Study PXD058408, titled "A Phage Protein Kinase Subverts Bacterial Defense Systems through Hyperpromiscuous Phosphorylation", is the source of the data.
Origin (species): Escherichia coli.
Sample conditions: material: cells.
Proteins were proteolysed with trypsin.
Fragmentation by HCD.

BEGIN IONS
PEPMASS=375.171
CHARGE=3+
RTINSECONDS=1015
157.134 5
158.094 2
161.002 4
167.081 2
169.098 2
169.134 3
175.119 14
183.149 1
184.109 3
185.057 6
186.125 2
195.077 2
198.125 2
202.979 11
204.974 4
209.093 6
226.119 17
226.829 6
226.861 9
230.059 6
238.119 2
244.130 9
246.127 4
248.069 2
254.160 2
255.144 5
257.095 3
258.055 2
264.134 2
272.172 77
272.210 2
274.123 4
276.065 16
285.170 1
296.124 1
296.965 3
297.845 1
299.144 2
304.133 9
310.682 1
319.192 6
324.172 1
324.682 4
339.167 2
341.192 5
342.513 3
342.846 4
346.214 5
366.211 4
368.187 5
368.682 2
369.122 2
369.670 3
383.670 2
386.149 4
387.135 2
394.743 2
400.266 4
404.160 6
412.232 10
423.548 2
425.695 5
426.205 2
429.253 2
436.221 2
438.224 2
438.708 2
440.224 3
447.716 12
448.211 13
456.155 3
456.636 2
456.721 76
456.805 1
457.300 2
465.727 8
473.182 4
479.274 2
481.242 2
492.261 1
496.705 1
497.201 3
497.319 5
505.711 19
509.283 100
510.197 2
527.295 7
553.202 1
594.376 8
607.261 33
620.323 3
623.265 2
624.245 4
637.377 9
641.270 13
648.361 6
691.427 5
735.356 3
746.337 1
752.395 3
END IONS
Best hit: SWDARDMSR
ID confidence: fairly confident
Not ruled out: none found
Modifications: none
Backbone bonds with an ion: 3 of 8
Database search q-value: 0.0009
Source protein: Uncharacterized protein YjiN (yjiN, P39385)
Protein positions: 375-383
Measured neutral mass: 1122.491 Da
Order taken from the database: S1-W2, A4-S8
Peak identities: [(175.119, "y1"), (425.695, "y7(2+)"), (735.356, "y6"), (158.094, "y1-17")]